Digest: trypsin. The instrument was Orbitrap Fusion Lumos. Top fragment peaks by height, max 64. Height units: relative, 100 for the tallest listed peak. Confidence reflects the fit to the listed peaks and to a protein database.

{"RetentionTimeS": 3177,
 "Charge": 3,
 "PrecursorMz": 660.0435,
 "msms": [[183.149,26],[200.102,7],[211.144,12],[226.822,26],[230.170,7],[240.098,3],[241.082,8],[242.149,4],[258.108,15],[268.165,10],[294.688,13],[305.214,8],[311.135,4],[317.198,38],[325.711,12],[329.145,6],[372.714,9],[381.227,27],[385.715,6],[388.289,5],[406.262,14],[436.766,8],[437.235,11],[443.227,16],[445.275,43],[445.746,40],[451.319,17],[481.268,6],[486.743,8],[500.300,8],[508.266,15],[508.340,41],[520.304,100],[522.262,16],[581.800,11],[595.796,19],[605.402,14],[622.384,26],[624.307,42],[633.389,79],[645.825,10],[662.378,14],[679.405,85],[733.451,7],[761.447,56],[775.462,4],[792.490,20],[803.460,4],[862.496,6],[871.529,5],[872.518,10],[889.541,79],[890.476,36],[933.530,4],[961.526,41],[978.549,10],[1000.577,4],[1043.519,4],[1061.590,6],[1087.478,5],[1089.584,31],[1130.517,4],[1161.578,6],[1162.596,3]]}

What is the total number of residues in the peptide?
13 residues long.

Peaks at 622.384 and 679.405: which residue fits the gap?
A difference of 57.021 is observed; it matches glycine (G), residue mass 57.021.

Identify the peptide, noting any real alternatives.
#1 [TMTpro]-TNLQEAQPLGNGK[TMTpro]	0.99

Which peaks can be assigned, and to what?
PL-CO internal (183.149); AQ internal (200.102); PL internal (211.144); QE-H2O internal (240.098); LQ internal (242.149); QE internal (258.108); PLG internal (268.165); cleaved tag (305.214); QEA-H2O internal (311.135); QEA internal (329.145); b1 (406.262); y6 2+ (445.275); y1 (451.319); y2 (508.340); b2 (520.304); y3 (622.384); b3 (633.389); y4-NH3 (662.378); y4 (679.405); a4 (733.451); b4 (761.447); y5-NH3 (775.462); y5 (792.490); y6-NH3 (872.518); y6 (889.541); a6 (933.530); b6 (961.526); y7-NH3 (1000.577); a7 (1061.590); b7 (1089.584)